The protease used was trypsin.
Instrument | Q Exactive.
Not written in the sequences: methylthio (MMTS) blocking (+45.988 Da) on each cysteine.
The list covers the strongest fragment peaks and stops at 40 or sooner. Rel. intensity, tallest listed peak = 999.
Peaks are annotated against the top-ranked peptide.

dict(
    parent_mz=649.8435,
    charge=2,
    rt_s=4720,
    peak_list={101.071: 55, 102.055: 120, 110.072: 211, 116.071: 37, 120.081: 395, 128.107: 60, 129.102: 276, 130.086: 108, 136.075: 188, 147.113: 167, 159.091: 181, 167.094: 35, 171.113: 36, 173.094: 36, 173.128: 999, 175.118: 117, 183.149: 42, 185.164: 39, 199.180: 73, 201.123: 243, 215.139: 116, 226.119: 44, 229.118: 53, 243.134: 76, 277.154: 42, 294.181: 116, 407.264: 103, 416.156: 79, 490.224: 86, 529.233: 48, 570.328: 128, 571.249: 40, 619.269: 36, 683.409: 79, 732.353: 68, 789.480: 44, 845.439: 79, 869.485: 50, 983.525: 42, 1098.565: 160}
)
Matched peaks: y1 147.113 | y2 294.181 | y3 407.264 | y4 570.328 | y5 683.409 | y6 869.485 | y7 983.525 | y8 1098.565 | b2 201.123 | y1-H2O 129.102 | y1-NH3 130.086 | y2-NH3 277.154 | a2 173.128 | ID internal 229.118 | DNW internal 416.156 | imm F 120.081 | imm Y 136.075 | imm W 159.091
Matches:
* SIDNWLYLFK (confidence 0.99)
Elemental formula: C64H91N13O16 | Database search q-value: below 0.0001 | Order not shown by the fragments: S1-I2